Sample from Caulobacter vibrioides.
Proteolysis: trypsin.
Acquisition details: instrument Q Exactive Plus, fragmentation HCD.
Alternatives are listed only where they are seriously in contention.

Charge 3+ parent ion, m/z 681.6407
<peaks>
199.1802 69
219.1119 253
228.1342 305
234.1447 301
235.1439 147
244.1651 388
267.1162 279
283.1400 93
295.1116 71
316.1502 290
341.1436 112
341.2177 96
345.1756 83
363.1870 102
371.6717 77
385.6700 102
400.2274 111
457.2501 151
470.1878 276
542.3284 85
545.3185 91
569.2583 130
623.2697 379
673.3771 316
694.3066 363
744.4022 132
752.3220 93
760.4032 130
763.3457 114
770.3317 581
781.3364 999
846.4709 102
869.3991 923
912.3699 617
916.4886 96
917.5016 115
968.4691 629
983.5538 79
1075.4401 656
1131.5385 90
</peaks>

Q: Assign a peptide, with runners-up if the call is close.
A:
* DGKPQDEVVYMSAMEESK - confident, 99%

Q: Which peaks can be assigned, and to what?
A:
234.1447	y2
363.1870	y3
623.2697	y5
694.3066	y6
781.3364	y7
912.3699	y8
1075.4401	y9
770.3317	b7
385.6700	b7++
869.3991	b8
968.4691	b9
1131.5385	b10
345.1756	y3-H2O
283.1400	b3-H2O
752.3220	b7-H2O
267.1162	int. YM-CO
295.1116	int. YM
341.1436	int. PQD
470.1878	int. PQDE
569.2583	int. PQDEV

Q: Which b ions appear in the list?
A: b7, b8, b9 and b10.

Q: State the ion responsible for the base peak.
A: m/z 781.3364 is assigned as y7, that is, the last 7 residues (SAMEESK), charge 1+.